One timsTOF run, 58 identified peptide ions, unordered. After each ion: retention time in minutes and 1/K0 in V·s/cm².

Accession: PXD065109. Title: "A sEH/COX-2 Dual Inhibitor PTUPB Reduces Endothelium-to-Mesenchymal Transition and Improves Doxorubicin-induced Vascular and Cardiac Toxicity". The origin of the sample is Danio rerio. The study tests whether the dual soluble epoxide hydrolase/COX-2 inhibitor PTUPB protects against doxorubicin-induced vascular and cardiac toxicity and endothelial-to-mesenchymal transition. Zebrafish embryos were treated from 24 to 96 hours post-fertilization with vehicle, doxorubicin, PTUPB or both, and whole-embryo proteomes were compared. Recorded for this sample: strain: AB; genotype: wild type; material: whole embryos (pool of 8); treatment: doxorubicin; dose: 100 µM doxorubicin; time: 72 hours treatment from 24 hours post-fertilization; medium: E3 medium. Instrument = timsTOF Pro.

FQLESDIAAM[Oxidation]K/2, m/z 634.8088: 64.0 min, 1/K0 0.896
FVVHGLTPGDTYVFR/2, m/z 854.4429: 68.9 min, 1/K0 1.092
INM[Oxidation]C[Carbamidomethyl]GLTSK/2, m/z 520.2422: 22.1 min, 1/K0 0.820
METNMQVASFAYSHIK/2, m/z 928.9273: 67.9 min, 1/K0 1.190
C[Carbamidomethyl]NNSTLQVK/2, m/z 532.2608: 21.4 min, 1/K0 0.831
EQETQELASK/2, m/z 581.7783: 20.3 min, 1/K0 0.850
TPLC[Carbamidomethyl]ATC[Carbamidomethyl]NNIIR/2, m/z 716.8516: 62.8 min, 1/K0 0.950
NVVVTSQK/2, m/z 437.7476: 19.3 min, 1/K0 0.756
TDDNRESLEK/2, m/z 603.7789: 17.1 min, 1/K0 0.869
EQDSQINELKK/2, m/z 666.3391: 22.3 min, 1/K0 0.916
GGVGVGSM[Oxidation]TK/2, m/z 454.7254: 18.4 min, 1/K0 0.770
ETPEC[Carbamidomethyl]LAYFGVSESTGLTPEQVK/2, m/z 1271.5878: 66.9 min, 1/K0 1.313
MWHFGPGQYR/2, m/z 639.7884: 69.5 min, 1/K0 0.907
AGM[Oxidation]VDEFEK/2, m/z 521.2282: 24.4 min, 1/K0 0.810
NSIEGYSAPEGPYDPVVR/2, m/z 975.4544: 62.6 min, 1/K0 1.088
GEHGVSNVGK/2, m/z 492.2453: 15.3 min, 1/K0 0.774
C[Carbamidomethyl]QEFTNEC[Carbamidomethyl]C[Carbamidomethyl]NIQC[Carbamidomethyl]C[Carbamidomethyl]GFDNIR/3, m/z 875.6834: 59.0 min, 1/K0 0.938
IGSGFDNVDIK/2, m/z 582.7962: 63.2 min, 1/K0 0.865
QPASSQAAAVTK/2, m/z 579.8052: 19.8 min, 1/K0 0.858
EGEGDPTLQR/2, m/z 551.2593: 21.5 min, 1/K0 0.822
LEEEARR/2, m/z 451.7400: 24.1 min, 1/K0 0.759
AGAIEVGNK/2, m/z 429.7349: 21.5 min, 1/K0 0.726
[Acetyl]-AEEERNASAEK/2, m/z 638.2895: 18.5 min, 1/K0 0.886
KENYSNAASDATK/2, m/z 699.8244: 18.6 min, 1/K0 0.914
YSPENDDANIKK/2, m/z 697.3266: 20.7 min, 1/K0 0.928
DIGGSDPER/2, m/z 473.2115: 19.3 min, 1/K0 0.764
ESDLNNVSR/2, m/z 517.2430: 20.3 min, 1/K0 0.796
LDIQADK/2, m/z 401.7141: 23.8 min, 1/K0 0.715
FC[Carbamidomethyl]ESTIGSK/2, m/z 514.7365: 23.9 min, 1/K0 0.815
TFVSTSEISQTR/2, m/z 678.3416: 58.6 min, 1/K0 0.919
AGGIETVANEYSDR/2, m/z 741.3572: 57.6 min, 1/K0 0.946
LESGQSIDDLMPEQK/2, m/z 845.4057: 61.0 min, 1/K0 1.030
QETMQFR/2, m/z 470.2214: 25.6 min, 1/K0 0.810
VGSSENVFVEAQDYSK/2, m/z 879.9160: 61.0 min, 1/K0 1.047
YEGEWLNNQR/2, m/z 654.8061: 60.2 min, 1/K0 0.910
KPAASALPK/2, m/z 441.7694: 19.9 min, 1/K0 0.783
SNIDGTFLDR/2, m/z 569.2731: 66.7 min, 1/K0 0.854
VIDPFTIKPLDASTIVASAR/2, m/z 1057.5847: 68.8 min, 1/K0 1.230
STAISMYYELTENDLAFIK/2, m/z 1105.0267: 67.9 min, 1/K0 1.284
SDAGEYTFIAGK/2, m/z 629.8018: 60.8 min, 1/K0 0.873
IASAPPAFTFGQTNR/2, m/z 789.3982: 66.9 min, 1/K0 1.010
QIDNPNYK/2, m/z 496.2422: 20.8 min, 1/K0 0.805
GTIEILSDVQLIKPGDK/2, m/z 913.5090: 68.1 min, 1/K0 1.151
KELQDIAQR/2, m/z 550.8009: 23.2 min, 1/K0 0.855
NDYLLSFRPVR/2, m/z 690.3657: 68.6 min, 1/K0 0.947
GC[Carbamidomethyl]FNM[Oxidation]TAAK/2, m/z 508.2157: 19.9 min, 1/K0 0.801
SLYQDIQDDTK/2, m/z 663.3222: 59.8 min, 1/K0 0.931
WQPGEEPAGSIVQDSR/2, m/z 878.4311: 59.0 min, 1/K0 1.027
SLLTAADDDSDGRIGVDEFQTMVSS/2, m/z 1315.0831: 67.0 min, 1/K0 1.286
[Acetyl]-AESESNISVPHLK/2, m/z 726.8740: 60.6 min, 1/K0 1.014
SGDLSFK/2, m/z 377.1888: 26.1 min, 1/K0 0.683
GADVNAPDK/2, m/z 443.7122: 18.1 min, 1/K0 0.738
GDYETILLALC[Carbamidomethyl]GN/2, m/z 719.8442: 66.6 min, 1/K0 0.979
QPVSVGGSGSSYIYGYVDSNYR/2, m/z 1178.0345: 64.8 min, 1/K0 1.192
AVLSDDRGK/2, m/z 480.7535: 17.6 min, 1/K0 0.820
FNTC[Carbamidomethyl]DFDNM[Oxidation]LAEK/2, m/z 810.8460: 59.9 min, 1/K0 0.998
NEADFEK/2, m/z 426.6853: 19.6 min, 1/K0 0.751
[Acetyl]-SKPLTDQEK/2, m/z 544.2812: 20.4 min, 1/K0 0.852